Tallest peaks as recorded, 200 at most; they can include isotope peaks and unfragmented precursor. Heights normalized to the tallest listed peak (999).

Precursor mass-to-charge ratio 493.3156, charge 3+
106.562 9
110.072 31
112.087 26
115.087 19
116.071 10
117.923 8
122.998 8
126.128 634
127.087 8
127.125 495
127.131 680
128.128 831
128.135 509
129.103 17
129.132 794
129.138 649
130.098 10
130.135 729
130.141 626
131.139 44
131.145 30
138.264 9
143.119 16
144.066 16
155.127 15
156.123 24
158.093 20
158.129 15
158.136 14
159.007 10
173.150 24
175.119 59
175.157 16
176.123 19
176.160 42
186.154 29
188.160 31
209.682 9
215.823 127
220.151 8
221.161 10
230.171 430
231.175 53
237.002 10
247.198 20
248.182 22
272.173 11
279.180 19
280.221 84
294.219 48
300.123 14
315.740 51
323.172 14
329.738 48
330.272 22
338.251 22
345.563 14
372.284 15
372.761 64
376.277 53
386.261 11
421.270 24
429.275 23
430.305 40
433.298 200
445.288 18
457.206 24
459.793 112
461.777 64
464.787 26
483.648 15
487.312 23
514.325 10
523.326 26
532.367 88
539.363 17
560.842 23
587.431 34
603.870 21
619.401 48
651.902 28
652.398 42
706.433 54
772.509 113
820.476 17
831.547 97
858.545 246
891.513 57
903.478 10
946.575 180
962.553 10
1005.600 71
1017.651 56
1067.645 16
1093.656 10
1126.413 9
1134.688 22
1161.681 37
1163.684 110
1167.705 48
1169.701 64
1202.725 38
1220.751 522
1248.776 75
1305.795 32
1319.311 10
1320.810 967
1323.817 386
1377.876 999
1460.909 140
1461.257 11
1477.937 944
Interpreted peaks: 1477.94 p, 128.13 tag reporter, 129.13 tag reporter, 130.14 tag reporter, 127.13 tag reporter, 129.14 tag reporter, 126.13 tag reporter, 130.14 tag reporter, 128.14 tag reporter, 127.13 tag reporter, 230.17 cleaved tag, 433.30 y2, 946.58 b5, 772.51 b3, 532.37 y3, 891.51 y7, 706.43 y5, 376.28 y1, 231.18 cleaved tag iso1, 329.74 b2++, 619.40 y4, 294.22 b1++, 131.14 tag reporter, 587.43 b1, 131.15 tag reporter, 464.79 b5-H2O++, 523.33 b6++, 421.27 b4-H2O++, 487.31 p-H2O+++, 820.48 y6, 514.33 b6-H2O++
Top candidate: [+229.1629]-K[+229.1629]ANSSVGK[+229.1629] (prob. 90%)
PTMs: a TMT 6/10/11-plex tag on the N-terminus, a TMT 6/10/11-plex tag on K1 and a TMT 6/10/11-plex tag on K8
Chemical formula: C56[13C]12H119N14[15N]3O18
Theoretical neutral mass: 1476.9233 Da
Error: +1.2 ppm
Matched intensity: 61%
Protein's organism: Homo sapiens
Precursor neutral mass: 1476.925 Da
Stretches of unproven order: none

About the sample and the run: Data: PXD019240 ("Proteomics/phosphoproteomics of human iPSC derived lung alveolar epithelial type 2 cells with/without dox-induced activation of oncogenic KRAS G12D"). The sample was sourced from Homo sapiens. Recorded for this sample: strain: iPSC line with NKX2-1 GFP and SFTPC tdTomato reporters; material: iPSC-derived alveolar epithelial type 2 cells; genotype: doxycycline-inducible KRAS G12D in AAVS1; extract: whole proteome; tmt mix: doxycycline vs vehicle. Protease: trypsin. Acquisition instrument: Q Exactive HF-X. Fragments with a clear isotope pattern were recalculated as singly charged ions.